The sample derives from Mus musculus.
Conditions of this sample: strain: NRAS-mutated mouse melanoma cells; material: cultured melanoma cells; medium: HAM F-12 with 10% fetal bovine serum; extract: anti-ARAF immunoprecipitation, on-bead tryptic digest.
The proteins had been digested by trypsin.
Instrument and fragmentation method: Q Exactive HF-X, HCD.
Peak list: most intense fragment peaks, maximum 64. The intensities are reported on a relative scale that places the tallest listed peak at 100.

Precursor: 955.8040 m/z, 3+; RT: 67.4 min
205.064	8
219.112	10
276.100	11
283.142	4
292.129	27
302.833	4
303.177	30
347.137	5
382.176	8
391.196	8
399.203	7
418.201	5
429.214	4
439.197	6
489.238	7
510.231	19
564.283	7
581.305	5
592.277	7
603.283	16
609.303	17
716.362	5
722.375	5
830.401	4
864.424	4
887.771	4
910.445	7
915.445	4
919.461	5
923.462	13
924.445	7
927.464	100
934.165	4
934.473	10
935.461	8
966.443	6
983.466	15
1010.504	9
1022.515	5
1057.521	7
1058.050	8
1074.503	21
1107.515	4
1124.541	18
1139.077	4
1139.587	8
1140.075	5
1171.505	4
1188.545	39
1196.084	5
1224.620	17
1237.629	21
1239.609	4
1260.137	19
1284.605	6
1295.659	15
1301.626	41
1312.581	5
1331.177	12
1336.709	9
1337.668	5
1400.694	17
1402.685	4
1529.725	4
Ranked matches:
1. GM[Oxidation]AAAGNYAWVNRSSMTFLTRQAFAK: 90%
PTMs: oxidation on M2
Molecular formula: C126H193N37O36S2
Calculated monoisotopic mass: 2864.3850 Da
Cleavages seen: 7 of 25
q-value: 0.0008
Taxon: Mus musculus
Order taken from the database: G1-M2, Y8-F18, L19-K26
Labelled peaks:
1260.14 y22²⁺
1224.62 y21²⁺
1295.66 y23²⁺
1331.18 y24²⁺
276.10 b3
934.47 precursor-CH4SO³⁺
205.06 b2
1139.59 y19²⁺ 13C
966.44 b18²⁺
1196.08 y20²⁺
347.14 b4
1139.08 y19²⁺
283.14 b4-CH4SO